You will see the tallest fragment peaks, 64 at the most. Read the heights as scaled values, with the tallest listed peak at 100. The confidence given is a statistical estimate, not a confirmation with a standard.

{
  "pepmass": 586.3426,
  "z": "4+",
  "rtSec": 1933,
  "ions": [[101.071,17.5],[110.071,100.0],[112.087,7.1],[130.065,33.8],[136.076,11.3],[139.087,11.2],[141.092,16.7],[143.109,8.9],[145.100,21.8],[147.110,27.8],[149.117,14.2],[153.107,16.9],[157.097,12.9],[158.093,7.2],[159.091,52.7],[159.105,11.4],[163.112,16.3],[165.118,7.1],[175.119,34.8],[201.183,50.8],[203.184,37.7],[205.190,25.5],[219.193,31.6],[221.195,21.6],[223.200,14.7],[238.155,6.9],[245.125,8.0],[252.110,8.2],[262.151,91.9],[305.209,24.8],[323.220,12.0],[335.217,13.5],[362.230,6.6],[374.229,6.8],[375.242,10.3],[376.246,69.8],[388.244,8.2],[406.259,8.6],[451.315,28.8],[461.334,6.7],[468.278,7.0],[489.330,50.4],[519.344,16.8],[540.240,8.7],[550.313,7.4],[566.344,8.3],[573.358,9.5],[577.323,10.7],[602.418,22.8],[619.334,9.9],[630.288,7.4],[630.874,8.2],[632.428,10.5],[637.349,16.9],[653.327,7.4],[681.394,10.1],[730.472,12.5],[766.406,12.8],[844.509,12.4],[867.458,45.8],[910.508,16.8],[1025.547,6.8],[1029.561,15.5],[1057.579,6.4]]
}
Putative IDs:
- (itraq8)-AILQNHTDFK(itraq8)DK(itraq8) - 99%
Elemental formula: C84[13C]21H172N27[15N]3O29
Theoretical neutral mass: 2341.3522 Da
Precursor mass error: -4.7 ppm
Matched intensity: 30%
Bond coverage: 10 of 11
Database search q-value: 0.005
Neutral mass: 2341.341 Da
Assignments: {"101.071": "Imm-Q", "110.071": "Imm-H", "305.209": "tag ion", "376.246": "b1", "451.315": "y1", "461.334": "a2", "489.330": "b2", "566.344": "y2", "573.358": "y4(2+)", "602.418": "b3", "630.874": "y5(2+)", "681.394": "y6(2+)", "730.472": "b4", "844.509": "b5"}

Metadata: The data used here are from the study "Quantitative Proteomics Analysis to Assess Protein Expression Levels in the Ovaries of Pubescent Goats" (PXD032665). Organism(s): Capra hircus. The peptides result from digestion with trypsin. Acquisition was done on Q Exactive HF.